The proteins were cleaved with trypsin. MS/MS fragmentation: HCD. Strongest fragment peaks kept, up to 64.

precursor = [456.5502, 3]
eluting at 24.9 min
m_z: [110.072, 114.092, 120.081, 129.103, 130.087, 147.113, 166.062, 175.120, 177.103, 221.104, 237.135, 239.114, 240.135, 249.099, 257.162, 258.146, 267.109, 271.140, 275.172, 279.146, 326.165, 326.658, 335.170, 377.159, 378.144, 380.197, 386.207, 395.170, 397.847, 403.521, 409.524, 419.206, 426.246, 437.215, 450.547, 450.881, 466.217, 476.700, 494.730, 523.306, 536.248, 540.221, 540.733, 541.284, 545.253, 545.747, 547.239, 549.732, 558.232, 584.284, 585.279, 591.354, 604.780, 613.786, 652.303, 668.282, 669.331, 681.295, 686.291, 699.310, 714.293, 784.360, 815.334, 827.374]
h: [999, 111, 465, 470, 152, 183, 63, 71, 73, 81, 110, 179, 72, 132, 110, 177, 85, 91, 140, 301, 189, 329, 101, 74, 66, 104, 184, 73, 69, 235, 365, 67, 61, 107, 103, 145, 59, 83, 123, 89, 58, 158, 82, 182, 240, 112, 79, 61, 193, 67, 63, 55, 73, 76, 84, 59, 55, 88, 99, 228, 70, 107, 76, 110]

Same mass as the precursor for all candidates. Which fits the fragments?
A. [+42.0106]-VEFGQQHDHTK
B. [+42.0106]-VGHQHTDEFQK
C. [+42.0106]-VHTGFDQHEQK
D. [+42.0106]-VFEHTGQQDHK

Option C. Number of matched b and y ions: 2 for A, 5 for B, 17 for C and 2 for D.

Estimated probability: 99%
Ions assigned: 147.113 is y1 +K, 275.172 is y2 +Q, 271.140 is y4++ +HE, 669.331 is y5 +Q, 335.170 is y5++, 784.360 is y6 +D, 466.217 is y7++ +F, 494.730 is y8++ +G, 545.253 is y9++ +T, 613.786 is y10++ +H, 409.524 is y10+++, 279.146 is b2 +[+42.0106]-VH, 380.197 is b3 +T, 437.215 is b4 +G, 584.284 is b5 +F, 699.310 is b6 +D, 827.374 is b7 +Q, 547.239 is b9++ +HE, 129.103 is y1-H2O, 130.087 is y1-NH3, 257.162 is y2-H2O, 258.146 is y2-NH3, 386.207 is y3-H2O, 652.303 is y5-NH3, 326.165 is y5-H2O++, 326.658 is y5-NH3++, 536.248 is y9-H2O++, 604.780 is y10-H2O++, 419.206 is b4-H2O, 681.295 is b6-H2O, 114.092 is a1, 450.547 is prec-H2O+++, 450.881 is prec-NH3+++, 221.104 is HT-H2O internal, 239.114 is HT internal, 249.099 is HE-H2O internal, 267.109 is HE internal, 377.159 is QHE-H2O internal, 395.170 is QHE internal, 110.072 is immonium H, 120.081 is immonium F